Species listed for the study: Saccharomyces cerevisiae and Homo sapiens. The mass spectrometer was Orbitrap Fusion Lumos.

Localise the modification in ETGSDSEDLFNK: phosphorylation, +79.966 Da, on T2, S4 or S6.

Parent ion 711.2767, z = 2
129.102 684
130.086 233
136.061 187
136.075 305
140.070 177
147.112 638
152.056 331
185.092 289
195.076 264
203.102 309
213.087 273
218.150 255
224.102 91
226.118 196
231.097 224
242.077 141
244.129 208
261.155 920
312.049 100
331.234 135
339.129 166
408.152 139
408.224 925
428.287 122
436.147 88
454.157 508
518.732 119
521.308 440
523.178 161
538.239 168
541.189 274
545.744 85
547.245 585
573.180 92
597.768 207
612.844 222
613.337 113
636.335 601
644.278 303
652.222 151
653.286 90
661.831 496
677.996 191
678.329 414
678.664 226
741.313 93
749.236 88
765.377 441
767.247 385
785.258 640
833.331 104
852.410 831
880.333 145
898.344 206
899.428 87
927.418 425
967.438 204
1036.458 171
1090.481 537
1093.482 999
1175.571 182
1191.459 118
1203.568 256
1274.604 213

The ion evidence from b2 at 231.097 and y10 at 1191.459 matches a modified S4 and not a modification on T2. It is S4, and not S6, that fits y7 at 852.410 and y8 at 967.438. The modification is on S4: ETGS(+79.97)DSEDLFNK.

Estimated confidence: confident, 99%
Ion assignments: 1093.48 = y10-H3PO4, 408.22 = y3, 261.16 = y2, 852.41 = y7, 129.10 = y1-H2O, 147.11 = y1, 636.34 = y5, 547.25 = y10-H3PO4++, 765.38 = y6, 521.31 = y4, 203.10 = a2, 213.09 = b2-H2O, 130.09 = y1-NH3, 231.10 = b2, 244.13 = y2-NH3, 597.77 = y11-H3PO4++, 967.44 = y8, 1036.46 = y9-H3PO4, 518.73 = y9-H3PO4++, 1191.46 = y10